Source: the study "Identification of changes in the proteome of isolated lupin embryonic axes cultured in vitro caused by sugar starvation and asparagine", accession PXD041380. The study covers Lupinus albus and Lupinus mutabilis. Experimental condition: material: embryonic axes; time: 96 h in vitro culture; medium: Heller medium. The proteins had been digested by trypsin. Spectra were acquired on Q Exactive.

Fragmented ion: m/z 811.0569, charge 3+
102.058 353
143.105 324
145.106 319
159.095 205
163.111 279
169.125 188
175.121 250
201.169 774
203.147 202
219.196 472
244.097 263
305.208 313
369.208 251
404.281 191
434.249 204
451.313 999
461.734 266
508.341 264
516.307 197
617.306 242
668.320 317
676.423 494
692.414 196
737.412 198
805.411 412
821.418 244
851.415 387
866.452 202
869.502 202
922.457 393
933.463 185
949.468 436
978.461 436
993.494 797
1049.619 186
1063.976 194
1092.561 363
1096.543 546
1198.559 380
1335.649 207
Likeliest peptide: (itraq8)-FMLDEEEHFQEQLFER 90%
Elemental formula: C102[13C]7H159N26[15N]O34S
Calculated mass: 2430.1469 Da
Bonds covered: 5 of 15
Order not fixed by the main ion series: F1-E7, E11-E15
What each peak is: {"y1+": 175.121, "y9++": 617.306, "b8++": 668.320, "y6+": 821.418, "b5-H2O+": 922.457, "y7+": 949.468, "y8+": 1096.543, "b7+": 1198.559}